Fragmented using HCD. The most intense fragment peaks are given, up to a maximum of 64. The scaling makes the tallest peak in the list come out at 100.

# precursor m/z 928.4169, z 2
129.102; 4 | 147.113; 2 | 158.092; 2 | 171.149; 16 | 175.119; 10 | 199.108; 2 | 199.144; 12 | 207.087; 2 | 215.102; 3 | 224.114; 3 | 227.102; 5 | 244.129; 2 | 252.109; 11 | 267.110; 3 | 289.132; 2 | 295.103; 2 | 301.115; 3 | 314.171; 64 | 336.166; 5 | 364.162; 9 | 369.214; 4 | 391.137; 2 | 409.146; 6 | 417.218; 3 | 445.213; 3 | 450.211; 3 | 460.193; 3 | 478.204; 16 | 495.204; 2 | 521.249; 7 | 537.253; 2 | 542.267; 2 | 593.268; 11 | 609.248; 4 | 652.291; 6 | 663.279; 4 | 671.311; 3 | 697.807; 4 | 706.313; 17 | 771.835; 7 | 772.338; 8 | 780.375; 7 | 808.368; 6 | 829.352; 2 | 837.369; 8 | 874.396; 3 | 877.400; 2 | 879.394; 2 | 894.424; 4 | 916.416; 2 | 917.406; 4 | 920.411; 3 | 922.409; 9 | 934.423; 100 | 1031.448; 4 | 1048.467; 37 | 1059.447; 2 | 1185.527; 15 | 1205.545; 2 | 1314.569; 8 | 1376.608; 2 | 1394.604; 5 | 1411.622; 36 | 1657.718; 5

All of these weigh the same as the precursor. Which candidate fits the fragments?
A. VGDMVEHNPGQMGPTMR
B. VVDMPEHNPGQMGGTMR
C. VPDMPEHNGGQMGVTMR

Answer: B (VVDMPEHNPGQMGGTMR). The b and y ion matches total 2 for A, 20 for B and 1 for C.

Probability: 0.99
Peaks accounted for: y_1-NH3 158.092, a_2 171.149, y_1 175.119, internal-PE-CO 199.108, b_2 199.144, internal-VD 215.102, internal-HN-CO 224.114, internal-PE 227.102, internal-HN 252.109, internal-EH 267.110, y_2-NH3 289.132, b_3 314.171, internal-PEH 364.162, a_4 417.218, b_4 445.213, internal-PEHN 478.204, internal-MPEH 495.204, y_5 521.249, b_5 542.267, y_11^2+ 593.268, y_6 652.291, b_6 671.311, y_13-NH3^2+ 697.807, y_13^2+ 706.313, y_14^2+ 771.835, y_14^2+ isotope 772.338, a_7 780.375, b_7 808.368, y_15^2+ 829.352, y_8 837.369, y_9-H2O 916.416, y_9-NH3 917.406, b_8 922.409, y_9 934.423, y_10-NH3 1031.448, y_10 1048.467, y_11 1185.527, y_12 1314.569, y_13-NH3 1394.604, y_13 1411.622